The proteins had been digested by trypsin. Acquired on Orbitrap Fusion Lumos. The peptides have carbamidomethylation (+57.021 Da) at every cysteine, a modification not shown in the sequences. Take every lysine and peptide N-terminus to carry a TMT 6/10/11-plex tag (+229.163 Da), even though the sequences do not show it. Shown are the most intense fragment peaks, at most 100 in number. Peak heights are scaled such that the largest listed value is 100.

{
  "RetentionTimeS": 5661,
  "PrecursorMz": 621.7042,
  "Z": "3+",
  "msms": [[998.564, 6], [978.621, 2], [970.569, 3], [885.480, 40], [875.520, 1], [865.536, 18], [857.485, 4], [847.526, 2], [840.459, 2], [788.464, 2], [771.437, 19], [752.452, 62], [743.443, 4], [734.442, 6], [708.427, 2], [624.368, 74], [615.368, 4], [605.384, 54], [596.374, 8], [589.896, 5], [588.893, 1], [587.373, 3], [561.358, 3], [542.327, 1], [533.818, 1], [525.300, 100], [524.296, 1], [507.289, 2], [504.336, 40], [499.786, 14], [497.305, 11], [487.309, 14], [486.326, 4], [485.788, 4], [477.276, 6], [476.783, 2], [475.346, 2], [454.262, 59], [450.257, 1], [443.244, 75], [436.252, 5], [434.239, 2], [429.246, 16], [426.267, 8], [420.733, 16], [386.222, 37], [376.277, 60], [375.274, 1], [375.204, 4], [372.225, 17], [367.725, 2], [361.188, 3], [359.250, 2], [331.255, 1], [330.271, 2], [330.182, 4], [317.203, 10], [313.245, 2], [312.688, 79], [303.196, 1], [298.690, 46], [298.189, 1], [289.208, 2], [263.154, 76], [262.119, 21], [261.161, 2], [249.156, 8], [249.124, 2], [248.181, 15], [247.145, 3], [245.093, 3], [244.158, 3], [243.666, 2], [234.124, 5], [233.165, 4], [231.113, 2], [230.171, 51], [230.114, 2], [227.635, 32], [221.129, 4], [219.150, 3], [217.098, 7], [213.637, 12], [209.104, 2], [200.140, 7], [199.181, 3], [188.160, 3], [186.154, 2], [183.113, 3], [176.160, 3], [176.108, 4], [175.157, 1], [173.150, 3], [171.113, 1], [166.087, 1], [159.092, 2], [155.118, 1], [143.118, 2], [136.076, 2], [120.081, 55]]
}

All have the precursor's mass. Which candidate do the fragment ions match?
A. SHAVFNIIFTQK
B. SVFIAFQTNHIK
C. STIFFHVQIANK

The answer is SHAVFNIIFTQK, option A. The counts of b and y ions that match are 20 for A, 2 for B and 3 for C.

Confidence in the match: 99%
Labelled peaks:
imm F: 120.081
AV-CO internal: 143.118
AV internal: 171.113
HA internal: 209.104
VF-CO internal: 219.150
FT-CO internal: 221.129
b2++: 227.635
TQ internal: 230.114
intact tag: 230.171
FT-H2O internal: 231.113
IF-CO internal: 233.165
FN-CO internal: 234.124
y2-NH3++: 244.158
VF internal: 247.145
FT internal: 249.124
IF internal: 261.161
FN internal: 262.119
b3++: 263.154
a1: 289.208
y3++: 303.196
b4++: 312.688
b1: 317.203
y1-NH3: 359.250
VFN internal: 361.188
y4-H2O++: 367.725
FNI internal: 375.204
y1: 376.277
b5++: 386.222
a2: 426.267
b6-H2O++: 434.239
b2-H2O: 436.252
b6++: 443.244
b2: 454.262
y2-H2O: 486.326
y2-NH3: 487.309
a3: 497.305
b7++: 499.786
y2: 504.336
b3-H2O: 507.289
b3: 525.300
y3-H2O: 587.373
a4: 596.374
y3: 605.384
b4: 624.368
y4-H2O: 734.442
a5: 743.443
y4: 752.452
b5: 771.437
y5-H2O: 847.526
a6: 857.485
y5: 865.536
b6: 885.480
a7: 970.569
y6: 978.621
b7: 998.564